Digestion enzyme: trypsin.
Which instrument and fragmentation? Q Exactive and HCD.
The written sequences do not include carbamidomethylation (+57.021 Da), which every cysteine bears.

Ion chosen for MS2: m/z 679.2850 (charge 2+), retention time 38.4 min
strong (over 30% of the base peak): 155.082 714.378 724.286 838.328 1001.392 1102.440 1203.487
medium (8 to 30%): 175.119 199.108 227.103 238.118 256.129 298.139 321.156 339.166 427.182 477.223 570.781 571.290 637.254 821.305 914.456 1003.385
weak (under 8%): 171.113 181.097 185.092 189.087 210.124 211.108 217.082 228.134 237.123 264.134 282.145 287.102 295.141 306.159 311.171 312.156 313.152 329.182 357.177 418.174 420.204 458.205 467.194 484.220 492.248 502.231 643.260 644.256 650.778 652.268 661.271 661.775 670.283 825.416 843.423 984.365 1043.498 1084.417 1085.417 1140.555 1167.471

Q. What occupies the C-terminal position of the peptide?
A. Arginine, written R.

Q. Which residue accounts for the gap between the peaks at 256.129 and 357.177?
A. They sit 101.048 apart, and that matches threonine (T) (residue mass 101.048).

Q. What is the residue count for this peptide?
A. Length: 12 residues.

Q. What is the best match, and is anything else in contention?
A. GPTTYNSCGNMR
How sure: very high

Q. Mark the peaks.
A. b2 (155.082); internal PT-CO (171.113); y1 (175.119); internal PT-H2O (181.097); internal PT (199.108); a3 (228.134); b3-H2O (238.118); b3 (256.129); y2 (306.159); a4 (329.182); b4-H2O (339.166); b4 (357.177); y3 (420.204); y4 (477.223); b5-H2O (502.231); y5 (637.254); y11²⁺ (650.778); precursor-H2O²⁺ (670.283); y6 (724.286); y7-NH3 (821.305); y7 (838.328); y8-NH3 (984.365); y8 (1001.392); y9-NH3 (1085.417); y9 (1102.440); y10 (1203.487)

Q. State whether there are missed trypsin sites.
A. None were missed.

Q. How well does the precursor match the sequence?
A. Error +0.3 ppm vs. calculated m/z 679.2848.

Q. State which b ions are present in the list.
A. b2, b3 and b4.

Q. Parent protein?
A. Hydrogenase small subunit (mbhS1, O66894), residues 265 to 276.